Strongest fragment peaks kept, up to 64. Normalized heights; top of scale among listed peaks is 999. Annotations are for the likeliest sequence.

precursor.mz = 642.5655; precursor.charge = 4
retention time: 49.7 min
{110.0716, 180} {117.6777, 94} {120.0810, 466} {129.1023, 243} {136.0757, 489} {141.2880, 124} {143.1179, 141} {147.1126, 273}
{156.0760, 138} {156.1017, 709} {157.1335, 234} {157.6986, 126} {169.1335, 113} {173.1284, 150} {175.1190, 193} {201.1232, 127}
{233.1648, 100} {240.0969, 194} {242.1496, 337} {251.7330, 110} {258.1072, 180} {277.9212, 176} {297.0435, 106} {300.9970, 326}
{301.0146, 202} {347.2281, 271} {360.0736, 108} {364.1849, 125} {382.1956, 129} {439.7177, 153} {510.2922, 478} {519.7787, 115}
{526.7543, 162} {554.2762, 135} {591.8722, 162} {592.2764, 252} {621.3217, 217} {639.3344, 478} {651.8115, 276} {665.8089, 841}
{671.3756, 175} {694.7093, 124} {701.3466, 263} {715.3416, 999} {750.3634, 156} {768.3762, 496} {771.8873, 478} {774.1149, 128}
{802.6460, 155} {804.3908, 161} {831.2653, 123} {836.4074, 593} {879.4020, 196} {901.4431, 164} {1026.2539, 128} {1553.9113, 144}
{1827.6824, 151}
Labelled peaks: y1 = 147.1126, y2 = 347.2281, y3 = 510.2922, y4 = 639.3344, y5 = 768.3762, b2 = 242.1496, b8²⁺ = 526.7543, b9²⁺ = 592.2764, b10²⁺ = 665.8089, b11²⁺ = 715.3416, b12²⁺ = 771.8873, b13²⁺ = 836.4074, y1-H2O = 129.1023, y4-H2O = 621.3217, y5-H2O = 750.3634, y6-NH3 = 879.4020, y6-H2O²⁺ = 439.7177, internal-EQ-H2O = 240.0969, internal-EQ = 258.1072, internal-YK(+72.02) = 364.1849, immonium H = 110.0716, immonium F = 120.0810, immonium Y = 136.0757
Candidate: LQQFFNHHMFVLEQEEYK(+72.02)K 70%
Observed mass: 2566.233 Da

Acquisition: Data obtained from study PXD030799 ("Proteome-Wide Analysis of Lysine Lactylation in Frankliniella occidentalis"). The sample derives from Frankliniella sp. BIOUG14947-G11. Proteolysis: trypsin. Mass spectrometer Q Exactive HF, fragmentation HCD.